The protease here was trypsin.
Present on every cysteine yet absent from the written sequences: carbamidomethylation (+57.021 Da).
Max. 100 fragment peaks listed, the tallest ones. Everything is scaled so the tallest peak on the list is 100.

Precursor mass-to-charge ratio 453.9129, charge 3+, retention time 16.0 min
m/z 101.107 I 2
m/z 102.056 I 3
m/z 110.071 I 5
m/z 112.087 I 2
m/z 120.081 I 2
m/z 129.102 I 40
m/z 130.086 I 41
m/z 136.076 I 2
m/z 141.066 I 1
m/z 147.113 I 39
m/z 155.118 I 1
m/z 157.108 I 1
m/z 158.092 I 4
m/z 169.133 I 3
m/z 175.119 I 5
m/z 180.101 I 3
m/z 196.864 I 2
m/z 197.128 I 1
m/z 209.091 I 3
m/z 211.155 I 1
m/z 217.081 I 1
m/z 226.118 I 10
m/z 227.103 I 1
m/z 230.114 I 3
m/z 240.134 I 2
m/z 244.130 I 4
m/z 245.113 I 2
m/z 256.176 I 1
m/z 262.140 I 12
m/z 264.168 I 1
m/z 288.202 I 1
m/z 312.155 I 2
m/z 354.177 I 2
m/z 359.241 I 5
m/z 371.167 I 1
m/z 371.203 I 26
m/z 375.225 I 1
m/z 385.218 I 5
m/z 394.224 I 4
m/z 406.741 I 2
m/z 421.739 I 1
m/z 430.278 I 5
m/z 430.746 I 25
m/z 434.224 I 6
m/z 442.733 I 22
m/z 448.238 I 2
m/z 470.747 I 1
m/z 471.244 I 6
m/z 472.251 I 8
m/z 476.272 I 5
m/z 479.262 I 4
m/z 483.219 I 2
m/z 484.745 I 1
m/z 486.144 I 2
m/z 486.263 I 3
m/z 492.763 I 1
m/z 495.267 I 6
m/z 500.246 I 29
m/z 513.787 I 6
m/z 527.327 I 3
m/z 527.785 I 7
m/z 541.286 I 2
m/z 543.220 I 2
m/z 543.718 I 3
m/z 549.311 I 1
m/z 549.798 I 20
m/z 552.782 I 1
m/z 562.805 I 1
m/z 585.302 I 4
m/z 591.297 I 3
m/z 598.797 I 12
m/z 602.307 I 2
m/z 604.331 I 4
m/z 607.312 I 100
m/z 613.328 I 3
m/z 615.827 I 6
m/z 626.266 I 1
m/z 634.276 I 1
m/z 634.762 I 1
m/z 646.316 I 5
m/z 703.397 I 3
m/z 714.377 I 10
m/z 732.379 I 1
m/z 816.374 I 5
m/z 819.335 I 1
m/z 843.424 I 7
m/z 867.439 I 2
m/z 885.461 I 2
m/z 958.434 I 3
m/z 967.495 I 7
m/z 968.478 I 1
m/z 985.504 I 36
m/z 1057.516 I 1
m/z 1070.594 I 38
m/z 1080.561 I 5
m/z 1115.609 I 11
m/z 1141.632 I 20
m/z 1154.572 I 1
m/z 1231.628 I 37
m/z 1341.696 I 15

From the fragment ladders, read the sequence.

Taking the precursor at m/z 453.9129 with its charge of 3+, we get a neutral mass of 1358.717 Da.

Reading the y ions from the C-terminus, with water plus a proton (19.018) as the start:
y1 147.113: +128.095 = K
y2 262.140: +115.027 = D
y3 375.225: +113.085 = L/I
y4 476.272: +101.047 = T
y5 591.297: +115.025 = D
Difference between MH+ and the last y ion: 768.43 = an unassigned stretch

Start at 1.007 (a proton) and follow the b series from the N-terminus:
b2 256.176: +255.169 = possibly R + V
b3 371.203: +115.027 = D
b4 500.246: +129.043 = E
b5 613.328: +113.082 = L/I
b ion 985.504: +372.176 = maybe W + W
Spacing between the final b ion and MH+ minus water: 356.21 = an unassigned stretch

From b 613.328, y 591.297 and the neutral mass: 156.11 = R

Together the steps give [255.169]DELRDTLDK, with each open stretch written as its mass. Leu and Ile weigh the same, so both are written L.

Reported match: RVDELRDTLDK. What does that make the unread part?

Gap 255.169 -> RV (255.170)
Whole peptide: calculated 1358.715 Da, measured 1358.717.

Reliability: 99%
Interpreted peaks:
  147.113 y1
  262.140 y2
  375.225 y3
  476.272 y4
  591.297 y5
  430.746 y7^2+
  495.267 y8^2+
  552.782 y9^2+
  256.176 b2
  371.203 b3
  500.246 b4
  613.328 b5
  385.218 b6^2+
  442.733 b7^2+
  985.504 b8
  549.798 b9^2+
  607.312 b10^2+
  129.102 y1-H2O
  130.086 y1-NH3
  244.130 y2-H2O
  245.113 y2-NH3
  421.739 y7-H2O^2+
  486.263 y8-H2O^2+
  120.081 b2-NH3^2+
  354.177 b3-NH3
  483.219 b4-NH3
  867.439 b7-NH3
  434.224 b7-NH3^2+
  967.495 b8-H2O
  968.478 b8-NH3
  484.745 b8-NH3^2+
  541.286 b9-NH3^2+
  598.797 b10-NH3^2+
  472.251 a4
  448.238 prec-NH3^3+
  217.081 int. DT
  101.107 Imm-K
  102.056 Imm-E
  112.087 Imm-R-NH3